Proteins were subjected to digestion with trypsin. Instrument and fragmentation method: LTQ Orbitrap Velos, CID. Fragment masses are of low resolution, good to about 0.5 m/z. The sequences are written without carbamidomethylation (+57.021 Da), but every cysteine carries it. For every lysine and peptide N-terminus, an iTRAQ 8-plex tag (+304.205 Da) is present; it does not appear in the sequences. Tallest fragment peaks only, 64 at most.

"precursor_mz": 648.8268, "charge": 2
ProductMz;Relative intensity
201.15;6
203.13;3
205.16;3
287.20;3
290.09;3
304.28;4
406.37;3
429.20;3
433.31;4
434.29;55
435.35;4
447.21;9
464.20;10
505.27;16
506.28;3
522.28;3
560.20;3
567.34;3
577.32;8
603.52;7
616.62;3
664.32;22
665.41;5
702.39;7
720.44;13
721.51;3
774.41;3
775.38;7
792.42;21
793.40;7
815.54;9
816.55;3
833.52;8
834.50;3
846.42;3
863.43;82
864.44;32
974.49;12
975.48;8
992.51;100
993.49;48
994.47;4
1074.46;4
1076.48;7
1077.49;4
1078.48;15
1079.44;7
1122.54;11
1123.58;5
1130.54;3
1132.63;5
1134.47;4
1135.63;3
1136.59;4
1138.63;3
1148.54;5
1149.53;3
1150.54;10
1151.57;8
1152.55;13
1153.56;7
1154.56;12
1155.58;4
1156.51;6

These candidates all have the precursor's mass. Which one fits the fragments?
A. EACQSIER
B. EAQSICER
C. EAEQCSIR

The answer is B.

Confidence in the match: confident, 99%
Ion assignments:
287.20 → y2-NH3
304.28 → y2
406.37 → a1
434.29 → b1
435.35 → b1 isotope
447.21 → y3-NH3
464.20 → y3
505.27 → b2
506.28 → b2 isotope
560.20 → y4-NH3
577.32 → y4
664.32 → y5
665.41 → y5 isotope
702.39 → b4-H2O
720.44 → b4
721.51 → b4 isotope
774.41 → y6-H2O
775.38 → y6-NH3
792.42 → y6
793.40 → y6 isotope
815.54 → b5-H2O
833.52 → b5
834.50 → b5 isotope
846.42 → y7-NH3
863.43 → y7
864.44 → y7 isotope
1122.54 → b7
1123.58 → b7 isotope